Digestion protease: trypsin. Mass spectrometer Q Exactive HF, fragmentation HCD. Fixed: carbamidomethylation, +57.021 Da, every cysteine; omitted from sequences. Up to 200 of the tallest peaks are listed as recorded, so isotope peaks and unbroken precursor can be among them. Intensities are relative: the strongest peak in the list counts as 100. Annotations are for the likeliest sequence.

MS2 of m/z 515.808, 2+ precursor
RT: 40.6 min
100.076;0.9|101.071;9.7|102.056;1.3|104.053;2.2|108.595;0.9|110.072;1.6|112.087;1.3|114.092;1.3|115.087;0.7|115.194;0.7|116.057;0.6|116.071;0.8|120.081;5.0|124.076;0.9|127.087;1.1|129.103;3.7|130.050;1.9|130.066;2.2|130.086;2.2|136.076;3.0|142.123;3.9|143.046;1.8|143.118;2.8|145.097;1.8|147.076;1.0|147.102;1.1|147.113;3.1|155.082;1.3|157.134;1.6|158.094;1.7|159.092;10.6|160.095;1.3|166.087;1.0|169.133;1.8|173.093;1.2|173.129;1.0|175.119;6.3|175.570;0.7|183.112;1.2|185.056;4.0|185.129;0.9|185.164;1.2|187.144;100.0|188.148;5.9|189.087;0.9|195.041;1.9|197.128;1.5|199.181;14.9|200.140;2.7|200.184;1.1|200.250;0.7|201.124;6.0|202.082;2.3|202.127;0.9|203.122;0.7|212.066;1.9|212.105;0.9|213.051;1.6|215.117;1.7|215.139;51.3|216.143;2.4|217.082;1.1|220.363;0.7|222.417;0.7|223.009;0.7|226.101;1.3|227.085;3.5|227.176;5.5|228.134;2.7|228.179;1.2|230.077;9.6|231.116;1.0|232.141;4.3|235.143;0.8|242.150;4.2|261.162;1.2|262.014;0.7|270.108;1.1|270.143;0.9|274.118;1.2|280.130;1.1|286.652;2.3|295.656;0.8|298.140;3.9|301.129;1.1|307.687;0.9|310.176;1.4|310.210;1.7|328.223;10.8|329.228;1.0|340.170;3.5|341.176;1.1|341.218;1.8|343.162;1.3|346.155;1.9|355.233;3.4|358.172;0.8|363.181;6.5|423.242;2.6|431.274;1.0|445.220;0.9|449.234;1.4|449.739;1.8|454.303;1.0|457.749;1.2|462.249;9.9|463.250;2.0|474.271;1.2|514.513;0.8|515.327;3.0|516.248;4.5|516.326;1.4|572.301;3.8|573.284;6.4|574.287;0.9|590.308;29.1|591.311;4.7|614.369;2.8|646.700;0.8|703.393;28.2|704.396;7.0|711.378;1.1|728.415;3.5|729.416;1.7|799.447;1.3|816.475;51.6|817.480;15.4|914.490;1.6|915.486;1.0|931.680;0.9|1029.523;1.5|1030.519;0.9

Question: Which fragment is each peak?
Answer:
- y1 +R, 175.119
- y2 +G, 232.141
- y3 +M, 363.181
- y4 +V, 462.249
- y5 +Q, 590.308
- y5^2, 295.656
- y6 +I, 703.393
- y7 +L, 816.475
- b2 +TI, 215.139
- b3 +L, 328.223
- y1-NH3, 158.094
- y2-NH3, 215.117
- y3-NH3, 346.155
- y4-NH3, 445.220
- y5-NH3, 573.284
- y7-NH3, 799.447
- b2-H2O, 197.128
- b3-H2O, 310.210
- a2, 187.144
- int IL-CO, 199.181
- int QV-CO, 200.140
- int VM-CO, 203.122
- int IL, 227.176
- int QV, 228.134
- int VM, 231.116
- int IQ, 242.150
- int IQV, 341.218
- int LIQ, 355.233
- int LIQV, 454.303
- imm. Q, 101.071
- imm. M, 104.053
- imm. R-NH3, 112.087
- a2+i, 188.148
- int IL-CO+i, 200.184
- b2+i, 216.143
- int IL+i, 228.179
- b3+i, 329.228
- y4+i, 463.250
- y5-NH3+i, 574.287
- y5+i, 591.311
- y6+i, 704.396
- y7+i, 817.480

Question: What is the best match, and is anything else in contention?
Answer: TILIQVMGR, secure, 99%

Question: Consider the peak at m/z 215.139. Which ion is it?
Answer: The peak at m/z 215.139 belongs to b2, i.e. the first 2 residues (TI), charge 1+.

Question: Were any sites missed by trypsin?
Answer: It has none.

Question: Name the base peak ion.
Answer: The ion a2 gives the peak at m/z 187.144; it corresponds to the first 2 residues (TI), charge 1+, minus CO.

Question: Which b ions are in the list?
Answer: b2 and b3.